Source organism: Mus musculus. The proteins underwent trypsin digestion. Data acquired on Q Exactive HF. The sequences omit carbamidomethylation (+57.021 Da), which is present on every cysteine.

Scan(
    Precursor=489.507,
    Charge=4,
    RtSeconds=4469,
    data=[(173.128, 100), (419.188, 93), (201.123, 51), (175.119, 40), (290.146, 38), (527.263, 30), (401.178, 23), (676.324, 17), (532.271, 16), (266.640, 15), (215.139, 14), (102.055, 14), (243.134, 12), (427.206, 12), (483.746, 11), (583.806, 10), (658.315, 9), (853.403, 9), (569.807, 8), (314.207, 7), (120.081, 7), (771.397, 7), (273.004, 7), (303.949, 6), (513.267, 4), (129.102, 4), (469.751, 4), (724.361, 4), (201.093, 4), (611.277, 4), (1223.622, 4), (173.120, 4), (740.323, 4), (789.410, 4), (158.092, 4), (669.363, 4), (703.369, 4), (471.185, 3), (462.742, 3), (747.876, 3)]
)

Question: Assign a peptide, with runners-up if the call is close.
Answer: SLLEDKTHEILGSLEDR [0.99]

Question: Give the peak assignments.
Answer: 173.128 a2 | 419.188 y3 | 201.123 b2 | 175.119 y1 | 290.146 y2 | 527.263 b9(2+) | 401.178 y3-H2O | 676.324 y6 | 532.271 y4 | 266.640 y4(2+) | 215.139 LE-CO internal | 102.055 imm E | 243.134 LE internal | 583.806 b10(2+) | 658.315 y6-H2O | 314.207 b3 | 771.397 y7-H2O | 201.093 y3-H2O(2+) | 789.410 y7 | 158.092 y1-NH3 | 703.369 b13-H2O(2+) | 462.742 b8(2+) | 747.876 y13-H2O(2+)

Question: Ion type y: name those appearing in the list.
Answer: y1, y2, y3, y4, y6 and y7.